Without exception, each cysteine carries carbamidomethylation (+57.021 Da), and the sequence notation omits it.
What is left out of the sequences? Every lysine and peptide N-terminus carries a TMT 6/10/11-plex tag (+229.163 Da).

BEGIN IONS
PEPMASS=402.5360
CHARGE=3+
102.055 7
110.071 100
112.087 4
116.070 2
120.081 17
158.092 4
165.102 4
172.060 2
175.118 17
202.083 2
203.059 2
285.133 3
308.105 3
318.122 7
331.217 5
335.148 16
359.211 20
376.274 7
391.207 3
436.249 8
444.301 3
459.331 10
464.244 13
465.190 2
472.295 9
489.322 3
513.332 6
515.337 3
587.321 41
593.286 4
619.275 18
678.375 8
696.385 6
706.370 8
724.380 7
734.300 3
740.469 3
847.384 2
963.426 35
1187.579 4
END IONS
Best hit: ELDHFCR
Probability correct: 99%
Bonds covered: 6 of 6 | Taxon: Nematostella vectensis | Order not fixed by the main ion series: none
Fragment ions:
mz,ion
102.055,imm. E
110.071,imm. H
112.087,imm. R-NH3
120.081,imm. F
158.092,y1-NH3
175.118,y1
285.133,internal HF
308.105,internal FC
318.122,y2-NH3
331.217,a1
335.148,y2
359.211,b1
444.301,a2
465.190,y3-NH3
472.295,b2
587.321,b3
619.275,y4
696.385,a4
706.370,b4-H2O
724.380,b4
734.300,y5
847.384,y6

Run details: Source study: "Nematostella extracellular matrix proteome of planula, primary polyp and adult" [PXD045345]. Biological source: Nematostella vectensis. Recorded for this sample: material: decellularized mesoglea (extracellular matrix). Enzyme used for proteolysis: trypsin. Acquisition was done on Q Exactive.